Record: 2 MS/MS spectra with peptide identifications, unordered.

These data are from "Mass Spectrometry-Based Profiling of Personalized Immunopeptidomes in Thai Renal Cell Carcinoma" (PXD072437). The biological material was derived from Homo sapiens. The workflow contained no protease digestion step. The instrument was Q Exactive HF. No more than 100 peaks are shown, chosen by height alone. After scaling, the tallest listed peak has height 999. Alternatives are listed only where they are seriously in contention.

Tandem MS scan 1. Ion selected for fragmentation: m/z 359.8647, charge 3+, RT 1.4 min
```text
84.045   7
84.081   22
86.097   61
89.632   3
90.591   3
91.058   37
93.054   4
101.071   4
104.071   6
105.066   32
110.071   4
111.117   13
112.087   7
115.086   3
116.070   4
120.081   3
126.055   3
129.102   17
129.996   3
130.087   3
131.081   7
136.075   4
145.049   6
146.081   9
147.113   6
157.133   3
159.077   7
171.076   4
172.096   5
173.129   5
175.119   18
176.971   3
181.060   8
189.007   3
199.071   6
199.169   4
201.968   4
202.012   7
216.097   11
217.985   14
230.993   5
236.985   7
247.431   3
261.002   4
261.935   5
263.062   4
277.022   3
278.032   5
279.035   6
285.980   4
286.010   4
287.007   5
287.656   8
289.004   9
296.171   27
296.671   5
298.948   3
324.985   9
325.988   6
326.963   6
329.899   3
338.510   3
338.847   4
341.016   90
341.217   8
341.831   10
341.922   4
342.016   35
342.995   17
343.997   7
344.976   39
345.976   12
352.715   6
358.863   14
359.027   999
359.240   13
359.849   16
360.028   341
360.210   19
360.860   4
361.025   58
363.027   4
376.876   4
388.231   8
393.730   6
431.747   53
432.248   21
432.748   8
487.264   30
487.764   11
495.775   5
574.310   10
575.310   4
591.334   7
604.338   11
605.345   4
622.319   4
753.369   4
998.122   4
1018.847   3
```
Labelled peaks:
mz,ion
86.097,Imm-L/I
431.747,y(7)++
487.264,y(8)-NH3++
296.171,y(4)++
432.248,y(7)++ 13C
175.119,y(1)+
487.764,y(8)-NH3++ 13C
216.097,b(2)+
574.310,y(4)-NH3+
287.656,y(4)-NH3++
432.748,y(7)++ 13C2
388.231,y(6)++
591.334,y(4)+
112.087,Imm-R-NH3
84.045,Imm-Q-NH3
199.071,b(2)-NH3+
352.715,y(5)++
495.775,y(8)++
296.671,y(4)++ 13C
136.075,Imm-Y
101.071,Imm-Q
575.310,y(4)-NH3+ 13C
Proposed sequence: SQSALPYRR
Reliability: strong
Mods: none | Molecular formula: C46H76N16O14 | Intensity explained: 13% | Protein match: Small ribosomal subunit protein uS15 (RPS13, P62277) | Residues: 12-20 | Residues whose order the peaks leave open: P6-R8

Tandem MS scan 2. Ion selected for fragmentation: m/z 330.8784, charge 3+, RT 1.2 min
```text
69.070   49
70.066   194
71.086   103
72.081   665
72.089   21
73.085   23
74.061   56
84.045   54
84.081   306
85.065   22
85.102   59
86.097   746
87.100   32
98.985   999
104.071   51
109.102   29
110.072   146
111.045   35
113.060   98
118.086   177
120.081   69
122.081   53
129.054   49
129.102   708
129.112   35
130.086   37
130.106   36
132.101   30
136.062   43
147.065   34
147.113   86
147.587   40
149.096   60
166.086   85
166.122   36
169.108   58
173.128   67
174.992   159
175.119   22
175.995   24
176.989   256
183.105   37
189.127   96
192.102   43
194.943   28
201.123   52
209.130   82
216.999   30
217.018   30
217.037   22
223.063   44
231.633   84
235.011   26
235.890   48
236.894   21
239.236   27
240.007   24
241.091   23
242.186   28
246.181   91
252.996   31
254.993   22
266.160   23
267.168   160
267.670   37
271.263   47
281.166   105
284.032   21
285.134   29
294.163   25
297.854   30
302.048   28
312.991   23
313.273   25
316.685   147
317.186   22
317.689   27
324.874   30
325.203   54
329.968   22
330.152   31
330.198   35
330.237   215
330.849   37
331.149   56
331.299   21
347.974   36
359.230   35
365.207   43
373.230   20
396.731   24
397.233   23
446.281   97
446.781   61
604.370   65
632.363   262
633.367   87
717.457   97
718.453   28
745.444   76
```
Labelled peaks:
mz,ion
86.097,Imm-L/I
72.081,Imm-V
84.081,Imm-K-NH3
632.363,b(6)+
70.066,Imm-P
118.086,y(1)+
316.685,b(6)++
110.072,Imm-H
281.166,b(5)++
717.457,a(7)+
246.181,y(2)+
633.367,b(6)+ 13C
231.633,b(4)++
745.444,b(7)+
604.370,a(6)+
325.203,precursor-NH3+++
365.207,b(3)+
147.587,b(2)++
183.105,b(3)++
129.112,Imm-R
87.100,Imm-L/I 13C
324.874,precursor-H2O+++
294.163,b(2)+
73.085,Imm-V 13C
317.186,b(6)++ 13C
373.230,b(7)++
Proposed sequence: HRAPVAIKV
Reliability: strong
Mods: none | Molecular formula: C45H79N15O10 | Intensity explained: 40% | Protein match: Mixed lineage kinase domain-like protein (MLKL, Q8NB16) | Residues: 223-231 | Residues whose order the peaks leave open: H1-R2